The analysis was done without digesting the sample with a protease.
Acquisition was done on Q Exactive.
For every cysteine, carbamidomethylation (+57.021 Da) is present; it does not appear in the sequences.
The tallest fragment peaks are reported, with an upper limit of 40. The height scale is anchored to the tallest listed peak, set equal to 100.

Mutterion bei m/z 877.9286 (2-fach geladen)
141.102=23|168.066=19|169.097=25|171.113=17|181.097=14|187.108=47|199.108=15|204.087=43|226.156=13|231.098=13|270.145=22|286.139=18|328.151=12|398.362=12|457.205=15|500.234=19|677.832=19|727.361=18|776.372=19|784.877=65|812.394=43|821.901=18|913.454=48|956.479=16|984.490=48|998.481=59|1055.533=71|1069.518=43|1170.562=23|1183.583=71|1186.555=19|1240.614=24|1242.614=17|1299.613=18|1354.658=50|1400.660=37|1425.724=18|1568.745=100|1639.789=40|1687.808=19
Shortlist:
* APTETAWRAAQGNVDAP (near certain)
Formula: C75H115N23O26 | Calculated monoisotopic mass: 1753.8384 Da | Error: +2.4 ppm | Explained intensity: 65% | Backbone bonds with an ion: 12 of 16 | Source protein: Matrix metalloproteinase-23 (Mmp23, O88676) | Residues: 41-57 | Measured neutral mass: 1753.843 Da
Peak identities:
1568.75: b15
1055.53: b10
1183.58: b11
784.88: b15(2+)
1354.66: b13
913.45: b8
984.49: b9
187.11: y2
1639.79: b16
169.10: b2
1240.61: b12
141.10: a2
270.15: b3
776.37: b15-NH3(2+)
500.23: b5
677.83: b13(2+)
286.14: int VDA
727.36: b14(2+)
171.11: int PT-CO
199.11: int PT
181.10: int PT-H2O
231.10: int TE
328.15: int PTE